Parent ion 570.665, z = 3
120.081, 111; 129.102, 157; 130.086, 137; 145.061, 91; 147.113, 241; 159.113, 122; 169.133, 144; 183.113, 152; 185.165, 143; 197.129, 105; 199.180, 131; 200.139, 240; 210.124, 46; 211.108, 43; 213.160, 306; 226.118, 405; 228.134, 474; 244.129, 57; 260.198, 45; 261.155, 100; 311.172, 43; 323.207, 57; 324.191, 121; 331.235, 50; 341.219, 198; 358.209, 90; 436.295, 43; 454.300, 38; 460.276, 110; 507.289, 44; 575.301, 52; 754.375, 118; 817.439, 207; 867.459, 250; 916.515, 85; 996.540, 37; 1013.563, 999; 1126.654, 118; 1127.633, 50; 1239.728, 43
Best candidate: GSVQVLLPVNKDEAIK, 99%
Formula: C76H132N20O24
Monoisotopic mass: 1708.9723 Da
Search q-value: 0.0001
Precursor neutral mass: 1708.973 Da
Fragment annotation: y1-H2O 129.10, y1-NH3 130.09, b2 145.06, y1 147.11, int. PV-CO 169.13, int. VL-CO 185.17, int. PV 197.13, int. VQ-CO 200.14, int. VL 213.16, b3-H2O 226.12, int. VQ 228.13, b3 244.13, y2 260.20, int. PVN 311.17, y3 331.24, int. QVL 341.22, int. QVLL 454.30, y4 460.28, y9++ 507.29, y5 575.30, y7 817.44, y8 916.52, y9-NH3 996.54, y9 1013.56, y10 1126.65, y11 1239.73

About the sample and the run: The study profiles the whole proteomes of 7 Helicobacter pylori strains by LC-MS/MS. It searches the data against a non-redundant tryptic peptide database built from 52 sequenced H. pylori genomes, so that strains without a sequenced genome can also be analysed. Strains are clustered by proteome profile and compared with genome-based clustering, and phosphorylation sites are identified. Recorded for this sample: organism: Helicobacter pylori. The digest was prepared with trypsin.